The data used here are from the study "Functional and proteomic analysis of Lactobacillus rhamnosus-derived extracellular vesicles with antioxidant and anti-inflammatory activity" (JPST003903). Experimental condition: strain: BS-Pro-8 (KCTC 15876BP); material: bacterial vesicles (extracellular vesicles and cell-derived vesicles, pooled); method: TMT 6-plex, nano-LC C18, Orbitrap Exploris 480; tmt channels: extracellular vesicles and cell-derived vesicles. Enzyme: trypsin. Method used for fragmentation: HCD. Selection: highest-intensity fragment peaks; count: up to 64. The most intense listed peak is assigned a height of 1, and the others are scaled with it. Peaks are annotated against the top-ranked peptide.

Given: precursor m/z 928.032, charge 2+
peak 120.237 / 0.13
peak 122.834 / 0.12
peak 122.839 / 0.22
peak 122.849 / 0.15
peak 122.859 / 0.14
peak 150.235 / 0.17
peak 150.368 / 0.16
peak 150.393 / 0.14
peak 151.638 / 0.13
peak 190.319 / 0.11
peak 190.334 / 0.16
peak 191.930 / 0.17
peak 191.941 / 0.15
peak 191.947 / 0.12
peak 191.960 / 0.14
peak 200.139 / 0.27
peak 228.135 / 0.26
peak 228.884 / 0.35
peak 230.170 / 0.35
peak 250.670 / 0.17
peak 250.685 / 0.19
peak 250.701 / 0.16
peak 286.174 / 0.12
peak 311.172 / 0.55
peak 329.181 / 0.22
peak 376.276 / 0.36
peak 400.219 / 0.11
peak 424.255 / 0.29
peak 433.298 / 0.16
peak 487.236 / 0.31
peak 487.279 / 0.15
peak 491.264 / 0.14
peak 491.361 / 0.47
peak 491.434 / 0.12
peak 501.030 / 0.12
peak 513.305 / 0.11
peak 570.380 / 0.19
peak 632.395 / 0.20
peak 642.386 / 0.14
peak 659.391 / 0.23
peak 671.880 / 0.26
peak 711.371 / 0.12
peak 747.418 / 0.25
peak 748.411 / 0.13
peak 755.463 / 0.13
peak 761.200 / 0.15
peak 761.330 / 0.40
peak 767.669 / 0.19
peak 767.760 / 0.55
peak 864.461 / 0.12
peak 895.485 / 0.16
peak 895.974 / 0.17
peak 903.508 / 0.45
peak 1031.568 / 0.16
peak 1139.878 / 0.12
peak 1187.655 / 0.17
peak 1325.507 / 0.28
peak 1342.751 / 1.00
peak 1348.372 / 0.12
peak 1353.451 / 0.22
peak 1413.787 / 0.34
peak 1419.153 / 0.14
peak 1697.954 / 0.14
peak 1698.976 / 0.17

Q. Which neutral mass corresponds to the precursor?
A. It is 1854.049 Da, since (m/z − 1.00728) × 2 gives that value.

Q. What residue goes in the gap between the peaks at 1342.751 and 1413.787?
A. Peak-to-peak difference 71.036; matches alanine (A), residue mass 71.037.

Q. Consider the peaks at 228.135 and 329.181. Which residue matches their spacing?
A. It works out to 101.046, which fits threonine (T) (residue mass 101.048).

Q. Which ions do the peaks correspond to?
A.
- 376.276: y1 +K[TMT6plex]
- 632.395: y3 +QQ
- 747.418: y4 +D
- 903.508: y6 +GV
- 1031.568: y7 +Q
- 1342.751: y10 +PTL
- 671.880: y10^2
- 1413.787: y11 +A
- 228.135: b2 +NI
- 329.181: b3 +T
- 513.305: b5 +LA
- 311.172: b3-18
- 424.255: b4-18
- 200.139: a2
- 286.174: int TLA
- 400.219: int TLQG
- 230.170: tag ion

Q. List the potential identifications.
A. NITLAPTLQGVDQQK[TMT6plex]
Conf.: confident, 99%